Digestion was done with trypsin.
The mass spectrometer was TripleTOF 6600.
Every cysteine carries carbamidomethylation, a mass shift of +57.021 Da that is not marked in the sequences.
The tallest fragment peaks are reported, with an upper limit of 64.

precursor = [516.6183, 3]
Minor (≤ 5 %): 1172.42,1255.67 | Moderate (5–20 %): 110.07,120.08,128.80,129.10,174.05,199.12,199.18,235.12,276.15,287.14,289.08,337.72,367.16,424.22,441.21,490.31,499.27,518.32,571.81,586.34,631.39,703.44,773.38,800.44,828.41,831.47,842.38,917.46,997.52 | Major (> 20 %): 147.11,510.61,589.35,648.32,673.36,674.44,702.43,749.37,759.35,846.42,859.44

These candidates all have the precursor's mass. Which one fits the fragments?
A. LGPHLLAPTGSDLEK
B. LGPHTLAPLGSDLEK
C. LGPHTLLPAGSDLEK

Option: A; peptide: LGPHLLAPTGSDLEK. A count of matched b and y ions gives 9 for A, 3 for B and 3 for C.

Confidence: almost certain, 99%
Peak assignments:
ion	m/z
imm(H)	110.07
y1	147.11
int(PH)	235.12
y2	276.15
y5-H2O 2+	287.14
a5	490.31
prec-H2O 3+	510.61
b5	518.32
b6	631.39
y6	648.32
b7	702.43
y7	749.37
y8-H2O	828.41
y8	846.42
y9	917.46